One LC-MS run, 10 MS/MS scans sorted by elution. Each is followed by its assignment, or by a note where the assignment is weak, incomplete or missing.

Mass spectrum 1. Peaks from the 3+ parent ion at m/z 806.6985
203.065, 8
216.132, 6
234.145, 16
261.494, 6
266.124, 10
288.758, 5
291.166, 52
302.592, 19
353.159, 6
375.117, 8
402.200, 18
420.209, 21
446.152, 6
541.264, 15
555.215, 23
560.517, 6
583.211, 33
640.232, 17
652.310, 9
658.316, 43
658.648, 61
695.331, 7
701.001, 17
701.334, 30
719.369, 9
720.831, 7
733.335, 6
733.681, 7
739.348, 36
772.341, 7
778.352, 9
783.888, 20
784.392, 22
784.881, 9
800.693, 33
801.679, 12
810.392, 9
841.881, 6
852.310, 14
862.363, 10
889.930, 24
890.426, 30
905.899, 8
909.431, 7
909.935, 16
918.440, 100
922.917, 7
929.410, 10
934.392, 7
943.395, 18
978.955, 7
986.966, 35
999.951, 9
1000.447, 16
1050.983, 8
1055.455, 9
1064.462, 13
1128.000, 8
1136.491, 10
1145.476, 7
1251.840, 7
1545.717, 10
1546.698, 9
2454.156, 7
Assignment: SDDGAHGPDEKLDRDNYIQ[Deamidated]GSK
Confidence: probable, 95%
Peaks accounted for:
y2 234.145
y3 291.166
y4 420.209
y7 810.392
y9^2 541.264
y12^2 719.369
y13^2 783.888
y15^2 889.930
y16^2 918.440
y17^2 986.966
y19^3 701.001
y20^3 739.348
b2 203.065
b4 375.117
b5 446.152
b6 583.211
b7 640.232
b9 852.310
b17^2 943.395
b18^2 999.951
b19^2 1064.462
b21^2 1136.491
y2-H2O 216.132
y4-H2O 402.200
y16-H2O^2 909.431
y16-NH3^2 909.935
b17-H2O^2 934.392
b19-H2O^2 1055.455
a6 555.215
prec-H2O^3 800.693
internal-GAH 266.124
y19^3 13C 701.334
y13^2 13C 784.392
y15^2 13C 890.426
b18^2 13C 1000.447

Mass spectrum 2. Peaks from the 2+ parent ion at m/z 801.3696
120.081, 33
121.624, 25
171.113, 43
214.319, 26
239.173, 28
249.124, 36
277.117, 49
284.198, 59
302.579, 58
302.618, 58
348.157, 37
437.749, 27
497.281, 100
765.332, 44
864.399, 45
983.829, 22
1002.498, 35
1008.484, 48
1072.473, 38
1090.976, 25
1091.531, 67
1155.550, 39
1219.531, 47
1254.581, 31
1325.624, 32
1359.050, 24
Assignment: FEAYGGLVSGTEESR
Confidence: probable, 90%
Peaks accounted for:
y7 765.332
y8 864.399
y11 1091.531
y12 1254.581
y13 1325.624
b2 277.117
b3 348.157
a2 249.124
immonium F 120.081

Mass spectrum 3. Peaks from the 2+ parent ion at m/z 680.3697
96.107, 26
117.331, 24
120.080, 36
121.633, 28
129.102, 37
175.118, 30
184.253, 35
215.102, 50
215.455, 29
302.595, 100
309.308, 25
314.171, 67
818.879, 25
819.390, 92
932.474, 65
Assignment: DVVILGNVSSEAR with an M+1 precursor
Confidence: probable, 90%
Peaks accounted for:
y1 175.118
y8 819.390
y9 932.474
b2 215.102
b3 314.171

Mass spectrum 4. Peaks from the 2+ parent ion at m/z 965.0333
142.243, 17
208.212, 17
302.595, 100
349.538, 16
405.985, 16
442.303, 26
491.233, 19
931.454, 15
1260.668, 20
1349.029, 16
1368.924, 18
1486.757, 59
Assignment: KLTVPEPSTAETELATLK with an M+1 precursor
Confidence: uncertain, 60%
Peaks accounted for:
y12 1260.668
y14 1486.757
b4 442.303

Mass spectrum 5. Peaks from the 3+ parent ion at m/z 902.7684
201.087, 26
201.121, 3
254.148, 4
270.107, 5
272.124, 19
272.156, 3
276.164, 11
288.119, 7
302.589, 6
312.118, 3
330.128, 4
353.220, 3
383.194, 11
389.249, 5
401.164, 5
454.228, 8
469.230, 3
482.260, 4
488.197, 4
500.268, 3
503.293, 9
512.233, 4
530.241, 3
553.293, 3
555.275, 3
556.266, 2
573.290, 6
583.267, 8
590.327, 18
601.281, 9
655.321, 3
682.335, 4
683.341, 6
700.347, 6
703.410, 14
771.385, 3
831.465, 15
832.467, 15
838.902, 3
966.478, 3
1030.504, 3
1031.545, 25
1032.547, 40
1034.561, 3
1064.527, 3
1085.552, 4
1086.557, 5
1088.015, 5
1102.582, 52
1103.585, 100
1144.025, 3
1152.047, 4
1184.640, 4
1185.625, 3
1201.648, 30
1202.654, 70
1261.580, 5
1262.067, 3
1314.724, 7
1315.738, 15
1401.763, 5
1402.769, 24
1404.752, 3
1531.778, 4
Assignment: LASMQDEAAIYREYYGIEPQTTR with an M+1 precursor
Confidence: favoured, 75%
Peaks accounted for:
y2 276.164
y9 1064.527
y17^2 1030.504
y18^2 1088.015
y19^2 1152.047
b3 272.156
b3-H2O 254.148

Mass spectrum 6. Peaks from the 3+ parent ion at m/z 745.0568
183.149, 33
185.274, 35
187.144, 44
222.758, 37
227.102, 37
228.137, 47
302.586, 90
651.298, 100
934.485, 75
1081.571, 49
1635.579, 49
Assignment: TLKPWVPEEAFGLLPDYEK with an M+1 precursor
Confidence: uncertain, 60%
Peaks accounted for:
y5 651.298
y8 934.485
y9 1081.571
a2 187.144
internal-PE 227.102

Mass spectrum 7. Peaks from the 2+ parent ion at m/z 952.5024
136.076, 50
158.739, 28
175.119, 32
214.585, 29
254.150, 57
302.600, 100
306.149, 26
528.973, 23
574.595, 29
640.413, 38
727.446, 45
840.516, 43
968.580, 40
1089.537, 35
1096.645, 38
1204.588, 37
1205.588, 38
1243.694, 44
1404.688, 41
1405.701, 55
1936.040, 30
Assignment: ASDDASLFQQISPALIAR with an M+1 precursor
Confidence: probable, 90%
Peaks accounted for:
y1 175.119
y6 640.413
y7 727.446
y8 840.516
y9 968.580
y10 1096.645
y11 1243.694

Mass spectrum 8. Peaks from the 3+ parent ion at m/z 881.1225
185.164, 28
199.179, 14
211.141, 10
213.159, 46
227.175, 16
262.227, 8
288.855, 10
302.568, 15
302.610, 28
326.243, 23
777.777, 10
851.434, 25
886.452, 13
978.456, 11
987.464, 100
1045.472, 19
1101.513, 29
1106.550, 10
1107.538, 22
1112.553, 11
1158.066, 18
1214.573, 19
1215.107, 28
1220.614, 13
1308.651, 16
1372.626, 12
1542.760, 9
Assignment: none found

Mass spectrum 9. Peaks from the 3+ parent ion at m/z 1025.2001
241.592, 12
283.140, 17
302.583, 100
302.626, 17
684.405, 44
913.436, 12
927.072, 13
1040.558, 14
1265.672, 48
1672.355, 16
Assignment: ANPLPNVGPQM[Oxidation]LGTELGTPQDQLPALLDR with an M+2 precursor
Confidence: uncertain, 50%
Peaks accounted for:
y6 684.405
y9 1040.558
y11 1265.672
b3 283.140

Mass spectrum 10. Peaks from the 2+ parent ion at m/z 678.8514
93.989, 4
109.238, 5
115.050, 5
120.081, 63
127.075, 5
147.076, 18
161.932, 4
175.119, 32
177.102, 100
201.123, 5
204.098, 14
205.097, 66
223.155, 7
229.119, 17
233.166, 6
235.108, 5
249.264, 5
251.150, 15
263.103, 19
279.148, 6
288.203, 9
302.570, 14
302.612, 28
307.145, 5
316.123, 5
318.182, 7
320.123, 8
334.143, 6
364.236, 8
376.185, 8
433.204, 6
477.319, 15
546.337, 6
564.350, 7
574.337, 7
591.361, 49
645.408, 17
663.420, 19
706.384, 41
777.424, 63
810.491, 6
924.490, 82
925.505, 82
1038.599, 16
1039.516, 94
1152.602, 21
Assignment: GFLDFADW[Trp->Kynurenin]LIR
Confidence: probable, 90%
Peaks accounted for:
y1 175.119
y2 288.203
y4 591.361
y5 706.384
y6 777.424
y7 924.490
y8 1039.516
y9 1152.602
b2 205.097
b3 318.182
b4 433.204
y4-NH3 574.337
a2 177.102
internal-LD-CO 201.123
internal-LD 229.119
internal-DF-CO 235.108
internal-DF 263.103
internal-FLD 376.185
immonium F 120.081

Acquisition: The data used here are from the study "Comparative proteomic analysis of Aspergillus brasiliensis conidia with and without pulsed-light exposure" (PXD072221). Material from Aspergillus brasiliensis CBS 101740 was analysed. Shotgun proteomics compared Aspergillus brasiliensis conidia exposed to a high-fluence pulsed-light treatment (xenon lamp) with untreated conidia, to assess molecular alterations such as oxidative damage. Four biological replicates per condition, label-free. Experimental condition: strain: CBS 101740; material: conidia; treatment: untreated control; dose: 0 J/cm2. Cleavage enzyme: trypsin. The measurements were made on Q Exactive HF.